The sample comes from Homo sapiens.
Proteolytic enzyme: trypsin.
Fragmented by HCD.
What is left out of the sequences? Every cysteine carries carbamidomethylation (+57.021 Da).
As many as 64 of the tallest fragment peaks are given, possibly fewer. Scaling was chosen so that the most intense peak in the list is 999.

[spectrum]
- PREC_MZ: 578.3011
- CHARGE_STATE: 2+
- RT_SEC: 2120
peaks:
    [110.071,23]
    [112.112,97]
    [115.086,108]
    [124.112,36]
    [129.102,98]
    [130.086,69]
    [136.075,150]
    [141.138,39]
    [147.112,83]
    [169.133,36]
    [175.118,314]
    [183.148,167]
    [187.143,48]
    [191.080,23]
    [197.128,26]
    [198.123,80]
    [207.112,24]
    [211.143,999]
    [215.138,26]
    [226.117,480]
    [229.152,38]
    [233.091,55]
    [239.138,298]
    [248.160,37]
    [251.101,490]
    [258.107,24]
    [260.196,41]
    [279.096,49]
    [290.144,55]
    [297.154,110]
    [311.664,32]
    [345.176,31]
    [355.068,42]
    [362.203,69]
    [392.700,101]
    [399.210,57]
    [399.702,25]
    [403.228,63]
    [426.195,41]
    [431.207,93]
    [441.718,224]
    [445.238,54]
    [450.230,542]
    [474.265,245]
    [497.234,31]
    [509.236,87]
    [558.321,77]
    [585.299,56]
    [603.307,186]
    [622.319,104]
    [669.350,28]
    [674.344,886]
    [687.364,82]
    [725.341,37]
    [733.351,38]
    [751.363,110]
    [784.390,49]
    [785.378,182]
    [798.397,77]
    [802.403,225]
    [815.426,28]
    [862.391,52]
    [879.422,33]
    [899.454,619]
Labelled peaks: y1 +R (175.118), y2 +D (290.144), y3 +L (403.228), y4 +A (474.265), y5 +E (603.307), y6 +A (674.344), y7 +Q (802.403), y8 +P (899.454), y8(2+) (450.230), y5-H2O (585.299), y7-H2O (784.390), y7-NH3 (785.378), y7-H2O(2+) (392.700), y8-NH3(2+) (441.718), b2-H2O (239.138), a2 (229.152), internal-LP-CO (183.148), internal-PQ-CO (198.123), internal-LP (211.143), internal-PQ (226.117), internal-PQA (297.154), internal-PQAE (426.195), internal-PQAEA (497.234)
Proposed sequence: (+42.01)-TLPQAEALDR
Assignment confidence: 0.99
PTMs: acetylation on the N-terminus; Formula: C49H82N14O18; Share of listed intensity explained: 69%; From protein: GTP:AMP phosphotransferase AK3, mitochondrial (AK3, Q9UIJ7); Measured neutral mass: 1154.588 Da; Stretches of unproven order: T1-L2